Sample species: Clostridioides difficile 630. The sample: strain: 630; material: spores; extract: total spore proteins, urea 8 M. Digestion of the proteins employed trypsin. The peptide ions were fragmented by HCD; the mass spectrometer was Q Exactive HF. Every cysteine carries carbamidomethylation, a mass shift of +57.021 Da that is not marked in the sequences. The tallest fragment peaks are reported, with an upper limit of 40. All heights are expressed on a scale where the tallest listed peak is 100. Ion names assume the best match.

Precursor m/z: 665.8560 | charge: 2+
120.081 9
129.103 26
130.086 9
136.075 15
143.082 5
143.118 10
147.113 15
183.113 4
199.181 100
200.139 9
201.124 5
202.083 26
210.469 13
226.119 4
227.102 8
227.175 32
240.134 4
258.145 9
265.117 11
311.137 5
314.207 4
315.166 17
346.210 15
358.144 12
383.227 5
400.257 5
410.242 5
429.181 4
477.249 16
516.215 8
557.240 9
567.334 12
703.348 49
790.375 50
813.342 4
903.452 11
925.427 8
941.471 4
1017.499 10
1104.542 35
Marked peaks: y1-H2O = 129.103, y1-NH3 = 130.086, y1 = 147.113, IS-H2O internal = 183.113, a2 = 199.181, IS internal = 201.124, SN internal = 202.083, PE internal = 227.102, b2 = 227.175, y2-NH3 = 258.145, b3 = 314.207, ISN internal = 315.166, y3 = 346.210, PEM internal = 358.144, b4-H2O = 410.242, PEMA internal = 429.181, y4 = 477.249, PEMAQ internal = 557.240, y6 = 703.348, y7 = 790.375, y8 = 903.452, y9 = 1017.499, y10 = 1104.542
Candidates, best first: {"IISNISPEMAQK": "99%"}
Modified residues: none
Precursor error: +0.9 ppm
Matched intensity: 78%
Bonds covered: 8 of 11
Protein match: Ethanolamine carboxysome structural protein (eutL, Q187M5)
Protein's organism: Clostridioides difficile
Measured neutral mass: 1329.697 Da
Residues the ladder does not order: P7-E8, A10-Q11